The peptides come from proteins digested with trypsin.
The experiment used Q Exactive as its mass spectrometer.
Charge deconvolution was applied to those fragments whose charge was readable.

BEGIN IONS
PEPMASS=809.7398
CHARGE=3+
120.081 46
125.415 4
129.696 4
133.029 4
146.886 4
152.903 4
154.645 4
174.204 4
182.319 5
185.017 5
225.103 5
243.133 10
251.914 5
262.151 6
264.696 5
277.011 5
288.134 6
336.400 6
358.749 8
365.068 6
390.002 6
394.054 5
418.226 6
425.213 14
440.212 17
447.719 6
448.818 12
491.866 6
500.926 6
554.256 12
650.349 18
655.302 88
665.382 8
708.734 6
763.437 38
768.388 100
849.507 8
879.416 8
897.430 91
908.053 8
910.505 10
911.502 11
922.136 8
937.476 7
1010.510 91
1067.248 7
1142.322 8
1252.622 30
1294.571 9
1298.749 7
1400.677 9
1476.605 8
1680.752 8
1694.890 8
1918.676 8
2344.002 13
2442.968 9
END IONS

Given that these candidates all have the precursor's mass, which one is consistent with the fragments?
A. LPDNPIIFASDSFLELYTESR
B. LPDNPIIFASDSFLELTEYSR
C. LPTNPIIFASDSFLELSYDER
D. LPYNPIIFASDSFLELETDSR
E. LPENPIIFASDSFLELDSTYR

B

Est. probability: 99%
Peak identities: 262.15 [y2], 425.21 [y3], 554.26 [y4], 655.30 [y5], 768.39 [y6], 897.43 [y7], 1010.51 [y8], 440.21 [b4], 650.35 [b6], 763.44 [b7], 910.51 [b8], 879.42 [y7-H2O], 1252.62 [b12-H2O], 1400.68 [b13-NH3], 243.13 [internal-LE], 120.08 [imm F], 911.50 [b8 isotope]